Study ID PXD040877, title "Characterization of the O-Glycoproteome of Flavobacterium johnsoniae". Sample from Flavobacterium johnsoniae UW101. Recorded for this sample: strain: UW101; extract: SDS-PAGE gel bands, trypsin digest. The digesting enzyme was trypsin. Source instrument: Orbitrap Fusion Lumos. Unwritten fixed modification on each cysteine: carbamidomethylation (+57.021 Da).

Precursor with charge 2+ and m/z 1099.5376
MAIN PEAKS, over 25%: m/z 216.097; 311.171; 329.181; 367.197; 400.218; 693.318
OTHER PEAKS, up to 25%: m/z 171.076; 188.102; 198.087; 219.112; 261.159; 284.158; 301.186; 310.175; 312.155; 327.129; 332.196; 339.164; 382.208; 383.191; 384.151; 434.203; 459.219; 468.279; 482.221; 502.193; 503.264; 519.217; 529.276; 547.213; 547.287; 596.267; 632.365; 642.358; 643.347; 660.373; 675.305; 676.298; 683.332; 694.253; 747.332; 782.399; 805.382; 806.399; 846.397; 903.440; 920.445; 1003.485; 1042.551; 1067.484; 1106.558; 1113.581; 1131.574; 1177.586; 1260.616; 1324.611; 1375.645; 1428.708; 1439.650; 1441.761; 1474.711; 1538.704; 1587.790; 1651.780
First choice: NTIAFLVDEKM(ox)NLPNDGYK
Confidence: very strong
Formula: C97H152N24O32S
Calculated monoisotopic mass: 2197.0725 Da
Precursor error: -5.4 ppm
Backbone bonds with an ion: 15 of 18
Protein match: beta-N-acetylhexosaminidase (Fjoh_4808, A5FAG5)
Location: 83-101
Neutral mass: 2197.061 Da
Ion assignments: a2 = 188.102, b2-H2O = 198.087, b2 = 216.097, AF internal = 219.112, FL internal = 261.159, a3 = 301.186, y2 = 310.175, b3-H2O = 311.171, b3-NH3 = 312.155, PND internal = 327.129, b3 = 329.181, IAF internal = 332.196, y3 = 367.197, b4-H2O = 382.208, b4-NH3 = 383.191, PNDG internal = 384.151, b4 = 400.218, y4 = 482.221, KM(ox)NL internal = 503.264, b5-H2O = 529.276, PNDGY internal = 547.213, b5 = 547.287, y5 = 596.267, b6-H2O = 642.358, b6-NH3 = 643.347, b6 = 660.373, y6-H2O = 675.305, y6-NH3 = 676.298, y6 = 693.318, y7 = 806.399, y8 = 920.445, y9-CH4SO = 1003.485, y9 = 1067.484, b10-H2O = 1113.581, y10-CH4SO = 1131.574, b11-H2O = 1260.616, y11 = 1324.611, b12-NH3 = 1375.645, y12 = 1439.650, b13-CH4SO = 1441.761, y13-CH4SO = 1474.711, y13 = 1538.704, y14-CH4SO = 1587.790, y14 = 1651.780